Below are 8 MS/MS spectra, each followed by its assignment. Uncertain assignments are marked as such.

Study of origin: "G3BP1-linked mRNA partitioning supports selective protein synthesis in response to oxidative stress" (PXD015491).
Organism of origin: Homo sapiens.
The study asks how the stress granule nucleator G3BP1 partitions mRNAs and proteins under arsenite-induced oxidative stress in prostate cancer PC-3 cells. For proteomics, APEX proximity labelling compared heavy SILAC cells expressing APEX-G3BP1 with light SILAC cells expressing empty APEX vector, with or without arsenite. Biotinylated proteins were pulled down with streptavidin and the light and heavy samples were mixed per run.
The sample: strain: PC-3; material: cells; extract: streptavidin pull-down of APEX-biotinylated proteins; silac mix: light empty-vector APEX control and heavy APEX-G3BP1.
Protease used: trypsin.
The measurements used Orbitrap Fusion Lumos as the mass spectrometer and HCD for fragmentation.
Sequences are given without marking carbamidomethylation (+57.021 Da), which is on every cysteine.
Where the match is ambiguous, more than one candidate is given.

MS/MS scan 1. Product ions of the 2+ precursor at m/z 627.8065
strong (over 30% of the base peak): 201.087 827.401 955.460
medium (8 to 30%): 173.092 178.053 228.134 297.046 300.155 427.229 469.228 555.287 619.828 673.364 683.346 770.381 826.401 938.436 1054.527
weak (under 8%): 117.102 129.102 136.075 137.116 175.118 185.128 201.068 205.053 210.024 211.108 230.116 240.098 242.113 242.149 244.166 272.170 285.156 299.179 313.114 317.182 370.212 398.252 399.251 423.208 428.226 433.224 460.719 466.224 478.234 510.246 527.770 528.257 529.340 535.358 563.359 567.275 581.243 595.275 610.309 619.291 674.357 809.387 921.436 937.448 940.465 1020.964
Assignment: AEVQGSGAQGGAGR[+10.0083] (secure)
Fragment assignments: 173.092 [a2] | 185.128 [y1] | 201.087 [b2] | 228.134 [internal-VQ] | 242.149 [y2] | 285.156 [internal-VQG] | 300.155 [b3] | 370.212 [y4] | 427.229 [y5] | 469.228 [y11-H2O 2+] | 478.234 [y11 2+] | 527.770 [y12 2+] | 555.287 [y6] | 619.291 [p-NH3 2+] | 683.346 [y8] | 770.381 [y9] | 809.387 [y10-H2O] | 827.401 [y10] | 937.448 [y11-H2O] | 938.436 [y11-NH3] | 955.460 [y11] | 1054.527 [y12]

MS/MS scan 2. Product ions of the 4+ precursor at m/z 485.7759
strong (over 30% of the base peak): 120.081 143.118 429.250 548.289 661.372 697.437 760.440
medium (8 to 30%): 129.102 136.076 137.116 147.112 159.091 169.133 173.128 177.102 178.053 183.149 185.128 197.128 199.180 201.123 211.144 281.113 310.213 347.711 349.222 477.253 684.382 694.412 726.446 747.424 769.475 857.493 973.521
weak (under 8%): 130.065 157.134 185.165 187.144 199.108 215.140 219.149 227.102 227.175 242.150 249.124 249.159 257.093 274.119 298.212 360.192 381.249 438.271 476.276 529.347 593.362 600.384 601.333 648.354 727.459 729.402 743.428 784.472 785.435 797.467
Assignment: unassigned

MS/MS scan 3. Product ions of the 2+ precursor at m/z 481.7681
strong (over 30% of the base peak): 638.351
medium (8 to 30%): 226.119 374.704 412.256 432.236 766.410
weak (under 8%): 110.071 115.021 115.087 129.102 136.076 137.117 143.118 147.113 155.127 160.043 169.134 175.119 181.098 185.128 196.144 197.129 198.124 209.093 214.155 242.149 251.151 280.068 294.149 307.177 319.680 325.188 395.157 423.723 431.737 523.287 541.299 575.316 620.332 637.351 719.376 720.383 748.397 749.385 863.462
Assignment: VPQPEGLGR[+10.0083] (secure)
Fragment assignments: 169.134 [a2] | 185.128 [y1] | 197.129 [b2] | 198.124 [internal-PQ-CO] | 226.119 [internal-PQ] | 242.149 [y2] | 307.177 [b3-H2O] | 319.680 [y6 2+] | 325.188 [b3] | 374.704 [y7-H2O 2+] | 412.256 [y4] | 423.723 [y8-NH3 2+] | 432.236 [y8 2+] | 523.287 [y5-H2O] | 541.299 [y5] | 638.351 [y6] | 748.397 [y7-H2O] | 749.385 [y7-NH3] | 766.410 [y7] | 863.462 [y8]

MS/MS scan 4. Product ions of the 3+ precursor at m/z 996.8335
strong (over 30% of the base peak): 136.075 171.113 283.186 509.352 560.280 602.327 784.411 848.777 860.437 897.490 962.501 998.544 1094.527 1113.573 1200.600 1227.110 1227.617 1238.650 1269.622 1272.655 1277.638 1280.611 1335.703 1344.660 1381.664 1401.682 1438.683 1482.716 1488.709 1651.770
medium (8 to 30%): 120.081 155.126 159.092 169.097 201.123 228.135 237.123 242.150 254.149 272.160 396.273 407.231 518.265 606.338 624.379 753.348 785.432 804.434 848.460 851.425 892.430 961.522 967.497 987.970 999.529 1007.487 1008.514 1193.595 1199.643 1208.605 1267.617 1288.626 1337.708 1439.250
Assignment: IGTYTGPLQHGIVYSGGSSDTICDLLGAK[+8.0142] (secure)
Fragment assignments: 136.075 [imm. Y] | 155.126 [y1] | 171.113 [b2] | 242.150 [internal-LQ] | 254.149 [b3-H2O] | 272.160 [b3] | 283.186 [y3] | 396.273 [y4] | 509.352 [y5] | 518.265 [b5-H2O] | 624.379 [y6] | 784.411 [y7] | 851.425 [b17 2+] | 897.490 [y8] | 998.544 [y9] | 1094.527 [b22-NH3 2+] | 1113.573 [y10] | 1200.600 [y11] | 1227.110 [y24 2+] | 1227.617 [y24 2+ iso1] | 1238.650 [b12] | 1269.622 [y12-H2O] | 1277.638 [y25 2+] | 1337.708 [b13] | 1344.660 [y13] | 1401.682 [y14] | 1488.709 [y15] | 1651.770 [y16]

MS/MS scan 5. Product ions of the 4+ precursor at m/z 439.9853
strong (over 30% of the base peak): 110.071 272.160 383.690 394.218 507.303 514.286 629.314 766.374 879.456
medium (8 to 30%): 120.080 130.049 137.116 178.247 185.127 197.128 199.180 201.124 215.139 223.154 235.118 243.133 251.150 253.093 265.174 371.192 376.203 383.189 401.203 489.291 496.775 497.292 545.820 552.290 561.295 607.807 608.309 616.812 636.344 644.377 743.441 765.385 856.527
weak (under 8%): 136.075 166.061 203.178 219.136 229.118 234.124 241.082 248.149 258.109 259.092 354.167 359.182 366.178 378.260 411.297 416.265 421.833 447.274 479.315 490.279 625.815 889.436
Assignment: K[+8.0142]QELEEILHDLESR[+10.0083] (secure)
Fragment assignments: 110.071 [imm. H] | 185.127 [y1] | 201.124 [internal-DL-CO] | 215.139 [internal-EL-CO] | 223.154 [internal-LH-CO] | 229.118 [internal-DL] | 241.082 [internal-EE-H2O] | 243.133 [internal-EL] | 248.149 [b2-NH3] | 251.150 [internal-LH] | 253.093 [internal-HD] | 258.109 [internal-QE] | 259.092 [internal-EE] | 265.174 [b2] | 272.160 [y2] | 366.178 [internal-LHD] | 371.192 [internal-QEL] | 376.203 [b3-H2O] | 383.189 [y3-H2O] | 383.690 [y6 2+] | 394.218 [b3] | 401.203 [y3] | 489.291 [b4-H2O] | 490.279 [b4-NH3] | 496.775 [y8 2+] | 507.303 [b4] | 514.286 [y4] | 552.290 [y9-H2O 2+] | 561.295 [y9 2+] | 616.812 [y10-H2O 2+] | 625.815 [y10 2+] | 629.314 [y5] | 636.344 [b5] | 765.385 [b6] | 766.374 [y6] | 879.456 [y7]

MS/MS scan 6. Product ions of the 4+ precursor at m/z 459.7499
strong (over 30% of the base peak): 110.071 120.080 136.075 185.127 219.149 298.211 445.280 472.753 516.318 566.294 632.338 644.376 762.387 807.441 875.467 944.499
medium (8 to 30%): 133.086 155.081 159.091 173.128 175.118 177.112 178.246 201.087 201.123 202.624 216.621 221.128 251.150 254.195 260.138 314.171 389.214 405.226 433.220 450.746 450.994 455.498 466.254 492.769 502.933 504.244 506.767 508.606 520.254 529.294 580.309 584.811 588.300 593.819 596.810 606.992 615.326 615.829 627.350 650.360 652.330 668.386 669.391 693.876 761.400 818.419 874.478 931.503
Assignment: QALHSLELHYQAFLR[+10.0083] (secure)
Fragment assignments: 110.071 [imm. H] | 120.080 [imm. F] | 136.075 [imm. Y] | 173.128 [internal-SL-CO] | 185.127 [y1] | 201.123 [internal-SL] | 216.621 [b4-H2O 2+] | 251.150 [internal-LH] | 260.138 [b5-H2O 2+] | 298.211 [y2] | 433.220 [b4-NH3] | 445.280 [y3] | 455.498 [p-NH3 4+] | 472.753 [y7 2+] | 506.767 [b9-NH3 2+] | 508.606 [y12 3+] | 516.318 [y4] | 520.254 [b5-NH3] | 529.294 [y8 2+] | 584.811 [y9-H2O 2+] | 588.300 [b10-NH3 2+] | 593.819 [y9 2+] | 596.810 [b10 2+] | 627.350 [y5-NH3] | 644.376 [y5] | 650.360 [b6] | 652.330 [b11-NH3 2+] | 693.876 [y11 2+] | 761.400 [b7-H2O] | 807.441 [y6] | 874.478 [b8-H2O] | 875.467 [b8-NH3] | 944.499 [y7]

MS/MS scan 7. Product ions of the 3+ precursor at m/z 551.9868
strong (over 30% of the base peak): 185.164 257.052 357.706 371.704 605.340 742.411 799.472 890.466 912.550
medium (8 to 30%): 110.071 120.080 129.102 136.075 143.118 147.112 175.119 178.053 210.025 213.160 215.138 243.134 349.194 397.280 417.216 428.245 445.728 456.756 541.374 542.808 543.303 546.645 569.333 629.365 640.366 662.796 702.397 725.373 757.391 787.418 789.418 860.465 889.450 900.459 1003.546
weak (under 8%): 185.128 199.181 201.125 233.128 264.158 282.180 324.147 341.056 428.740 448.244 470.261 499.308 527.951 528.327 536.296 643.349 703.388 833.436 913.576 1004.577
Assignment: R[+10.0083]LPNNHIGISFIPR[+10.0083] (secure)
Fragment assignments: 110.071 [imm. H] | 120.080 [imm. F] | 185.128 [y1] | 282.180 [y2] | 371.704 [b6 2+] | 428.245 [b7 2+] | 448.244 [b8-NH3 2+] | 456.756 [b8 2+] | 605.340 [b5] | 629.365 [y5] | 725.373 [b6-NH3] | 799.472 [y7] | 912.550 [y8]

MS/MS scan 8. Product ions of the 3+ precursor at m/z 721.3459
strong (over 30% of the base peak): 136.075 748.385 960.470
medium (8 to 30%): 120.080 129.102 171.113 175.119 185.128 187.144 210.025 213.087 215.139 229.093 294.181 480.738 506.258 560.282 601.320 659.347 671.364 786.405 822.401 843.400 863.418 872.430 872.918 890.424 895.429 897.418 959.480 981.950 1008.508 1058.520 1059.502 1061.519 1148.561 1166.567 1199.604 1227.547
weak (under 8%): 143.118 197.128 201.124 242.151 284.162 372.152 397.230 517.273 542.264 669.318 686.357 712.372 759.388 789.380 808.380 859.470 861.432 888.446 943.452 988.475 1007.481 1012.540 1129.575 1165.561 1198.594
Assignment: IGGDAATTVNNSTPDFGFGGQK[+8.0142] (probable)
Fragment assignments: 120.080 [imm. F] | 143.118 [a2] | 171.113 [b2] | 397.230 [y4] | 480.738 [y9 2+] | 601.320 [y6] | 669.318 [b8-H2O] | 748.385 [y7] | 786.405 [b9] | 863.418 [y8] | 943.452 [y9-NH3] | 960.470 [y9] | 1061.519 [y10] | 1148.561 [y11]